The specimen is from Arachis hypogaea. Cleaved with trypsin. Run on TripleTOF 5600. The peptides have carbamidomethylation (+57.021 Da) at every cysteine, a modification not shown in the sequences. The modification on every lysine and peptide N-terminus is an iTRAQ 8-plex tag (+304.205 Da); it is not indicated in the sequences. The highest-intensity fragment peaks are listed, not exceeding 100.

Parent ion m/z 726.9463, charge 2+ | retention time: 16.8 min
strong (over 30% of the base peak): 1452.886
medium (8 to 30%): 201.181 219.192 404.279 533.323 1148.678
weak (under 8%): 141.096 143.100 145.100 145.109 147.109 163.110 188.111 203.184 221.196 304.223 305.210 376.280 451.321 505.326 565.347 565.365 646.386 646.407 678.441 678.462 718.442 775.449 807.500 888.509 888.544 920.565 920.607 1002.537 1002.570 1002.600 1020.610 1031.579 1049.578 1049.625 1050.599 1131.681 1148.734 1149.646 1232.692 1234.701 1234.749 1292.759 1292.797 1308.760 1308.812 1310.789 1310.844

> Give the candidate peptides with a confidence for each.
VELELNK (0.99)

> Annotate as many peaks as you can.
1452.886,parent
404.279,b1
533.323,b2
775.449,b4
1049.625,y6
305.210,whole tag
451.321,y1
646.407,b3
1002.570,b6
678.441,y3
888.544,b5
807.500,y4
920.565,y5
565.365,y2
376.280,a1
718.442,parent-NH3(2+)
505.326,a2

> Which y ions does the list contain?
y1, y2, y3, y4, y5 and y6.